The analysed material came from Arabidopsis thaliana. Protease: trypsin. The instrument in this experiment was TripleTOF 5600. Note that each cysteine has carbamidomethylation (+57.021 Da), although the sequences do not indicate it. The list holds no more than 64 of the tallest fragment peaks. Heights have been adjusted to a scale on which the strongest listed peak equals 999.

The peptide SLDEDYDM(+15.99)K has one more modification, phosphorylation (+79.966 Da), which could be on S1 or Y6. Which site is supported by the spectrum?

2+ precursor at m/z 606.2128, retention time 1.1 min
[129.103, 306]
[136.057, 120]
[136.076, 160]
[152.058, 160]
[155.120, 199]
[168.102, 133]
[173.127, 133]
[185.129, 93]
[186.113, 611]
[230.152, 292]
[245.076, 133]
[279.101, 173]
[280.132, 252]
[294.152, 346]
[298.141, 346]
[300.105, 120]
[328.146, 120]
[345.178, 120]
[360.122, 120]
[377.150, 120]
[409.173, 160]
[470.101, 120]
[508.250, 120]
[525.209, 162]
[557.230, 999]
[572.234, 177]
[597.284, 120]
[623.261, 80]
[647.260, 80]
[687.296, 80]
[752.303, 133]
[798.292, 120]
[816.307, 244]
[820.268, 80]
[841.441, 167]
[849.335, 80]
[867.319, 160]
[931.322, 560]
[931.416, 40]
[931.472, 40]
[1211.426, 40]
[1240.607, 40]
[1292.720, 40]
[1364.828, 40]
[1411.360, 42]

Putting the modification on S1 matches y4 at 572.234, y6 at 816.307 and y7 at 931.322; putting it on Y6 does not. The answer is S1, corresponding to S(+79.97)LDEDYDM(+15.99)K.

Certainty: almost certain
Identified fragments:
129.10 y1-H2O
136.08 Y immonium
294.15 y2
298.14 b3-H3PO4
345.18 y3-CH4SO
409.17 y3
557.23 prec-H3PO4++
572.23 y4
623.26 y5-CH4SO
752.30 y6-CH4SO
798.29 y6-H2O
816.31 y6
931.32 y7